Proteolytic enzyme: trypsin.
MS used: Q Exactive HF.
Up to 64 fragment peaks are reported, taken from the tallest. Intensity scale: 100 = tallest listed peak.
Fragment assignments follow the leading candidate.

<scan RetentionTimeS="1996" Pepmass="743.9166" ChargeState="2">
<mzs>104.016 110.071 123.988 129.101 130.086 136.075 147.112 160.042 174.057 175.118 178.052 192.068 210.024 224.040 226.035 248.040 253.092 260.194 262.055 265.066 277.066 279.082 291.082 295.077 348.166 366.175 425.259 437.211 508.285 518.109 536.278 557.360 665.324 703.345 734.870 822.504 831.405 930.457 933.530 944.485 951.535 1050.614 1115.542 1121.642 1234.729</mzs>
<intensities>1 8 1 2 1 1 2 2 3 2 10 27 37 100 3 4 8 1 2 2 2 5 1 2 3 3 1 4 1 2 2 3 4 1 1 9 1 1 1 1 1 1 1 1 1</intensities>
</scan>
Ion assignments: 110.07: H immonium | 129.10: y1-H2O | 130.09: y1-NH3 | 147.11: y1 | 253.09: b2 | 260.19: y2 | 348.17: b3-H2O | 366.18: b3 | 437.21: b4 | 508.29: a5 | 536.28: b5 | 557.36: y5 | 665.32: b6 | 822.50: y8 | 930.46: b9 | 933.53: y9-H2O | 951.54: y9 | 1050.61: y10 | 1121.64: y11 | 1234.73: y12
Candidates:
1. HDLAVEPPAPTVLK | 0.99
Modifications: none; Calculated monoisotopic mass: 1485.8191 Da; Intensity explained: 21%; Backbone bonds with an ion: 8 of 13; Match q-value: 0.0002; Precursor neutral mass: 1485.819 Da